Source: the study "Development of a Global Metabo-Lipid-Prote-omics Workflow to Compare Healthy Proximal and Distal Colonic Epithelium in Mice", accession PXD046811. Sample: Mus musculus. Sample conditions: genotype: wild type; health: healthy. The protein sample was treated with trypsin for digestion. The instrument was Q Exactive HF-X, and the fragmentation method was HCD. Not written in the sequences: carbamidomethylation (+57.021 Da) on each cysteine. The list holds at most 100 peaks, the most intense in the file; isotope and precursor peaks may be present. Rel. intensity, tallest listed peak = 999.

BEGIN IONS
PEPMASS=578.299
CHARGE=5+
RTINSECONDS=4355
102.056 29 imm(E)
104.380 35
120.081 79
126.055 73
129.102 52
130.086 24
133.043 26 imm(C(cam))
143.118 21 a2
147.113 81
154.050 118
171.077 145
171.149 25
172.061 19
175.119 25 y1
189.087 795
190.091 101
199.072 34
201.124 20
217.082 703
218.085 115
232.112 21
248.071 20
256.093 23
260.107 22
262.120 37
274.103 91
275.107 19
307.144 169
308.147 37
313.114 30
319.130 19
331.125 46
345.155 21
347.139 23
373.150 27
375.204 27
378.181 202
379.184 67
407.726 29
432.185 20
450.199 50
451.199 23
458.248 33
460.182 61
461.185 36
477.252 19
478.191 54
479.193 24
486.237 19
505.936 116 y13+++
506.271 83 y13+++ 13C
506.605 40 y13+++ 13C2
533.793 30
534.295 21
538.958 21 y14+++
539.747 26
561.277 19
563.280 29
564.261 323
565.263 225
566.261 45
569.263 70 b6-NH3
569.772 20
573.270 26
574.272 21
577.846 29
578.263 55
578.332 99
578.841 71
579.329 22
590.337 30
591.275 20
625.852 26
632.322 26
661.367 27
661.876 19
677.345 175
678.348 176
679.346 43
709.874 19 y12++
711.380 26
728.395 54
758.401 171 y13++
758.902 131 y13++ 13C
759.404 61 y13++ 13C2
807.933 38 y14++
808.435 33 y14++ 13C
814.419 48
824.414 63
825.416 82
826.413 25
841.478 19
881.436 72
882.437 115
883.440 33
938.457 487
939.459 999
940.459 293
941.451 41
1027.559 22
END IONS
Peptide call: VAEGQTLDLSCVVPGQAHAQVTWHKR
Chance of being right: 60%
Also possible: anything else (40%)
Neutral mass: 2886.459 Da
Likely also present: SEGGFIWACK/2 at m/z 577.77, with y1 147.113, b2 217.082, b3 274.103, y2 307.144, b4 331.125, y3 378.181, b5 478.191, y4 564.261, b6 591.275, y5 677.345, y6 824.414, y7 881.436, y8 938.457